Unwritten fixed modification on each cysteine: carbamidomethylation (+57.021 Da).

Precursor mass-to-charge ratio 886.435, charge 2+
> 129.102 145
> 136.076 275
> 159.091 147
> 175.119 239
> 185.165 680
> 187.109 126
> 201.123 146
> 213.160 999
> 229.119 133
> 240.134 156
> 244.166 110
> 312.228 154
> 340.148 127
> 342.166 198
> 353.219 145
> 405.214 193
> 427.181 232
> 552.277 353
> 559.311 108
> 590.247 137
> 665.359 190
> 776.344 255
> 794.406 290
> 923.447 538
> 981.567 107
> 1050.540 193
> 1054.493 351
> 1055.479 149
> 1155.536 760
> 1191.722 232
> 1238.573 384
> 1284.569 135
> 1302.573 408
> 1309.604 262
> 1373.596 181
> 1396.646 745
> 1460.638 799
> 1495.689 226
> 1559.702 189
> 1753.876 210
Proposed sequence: VLVSAM(+15.99)TMEEIFTER
Probability: 99%
Mods: oxidation on M6
Chemical formula: C76H126N18O26S2
Theoretical neutral mass: 1770.8532 Da
Bond coverage: 12 of 14
Source protein: Band 7 domain-containing protein (SMACR_07504, A0A8S8ZGI3)
Position in protein: 157-171
Species: Sordaria macrospora
Stretches of unproven order: V1-L2, T13-E14
Annotation: 175.119 y1 | 185.165 a2 | 187.109 internal VS | 213.160 b2 | 312.228 b3 | 405.214 y3 | 552.277 y4 | 665.359 y5 | 794.406 y6 | 923.447 y7 | 1054.493 y8 | 1155.536 y9 | 1238.573 y10-64 | 1284.569 y10-18 | 1302.573 y10 | 1309.604 y11-64 | 1373.596 y11 | 1396.646 y12-64 | 1460.638 y12 | 1559.702 y13

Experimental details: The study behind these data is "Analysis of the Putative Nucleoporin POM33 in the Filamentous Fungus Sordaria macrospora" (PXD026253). The sample was taken from Sordaria macrospora. Mycelium grown 3 d in liquid BMM; anti-TagRFP-T immunoprecipitation on Protein G Dynabeads; SDS-PAGE, lanes cut into 4 pieces, tryptic in-gel digestion, C18 StageTips; nanoLC C18 94 min gradient, Q Exactive HF, top10 HCD DDA; MaxQuant LFQ. Conditions of this sample: material: mycelium; medium: biomalt maize medium (BMM), liquid; time: 3 days growth; extract: anti-TagRFP-T pulldown, in-gel tryptic digest. The digesting enzyme was trypsin. Instrument used: Q Exactive HF. Multiply charged fragments may be listed at their singly charged m/z, since the data were charge-deconvoluted.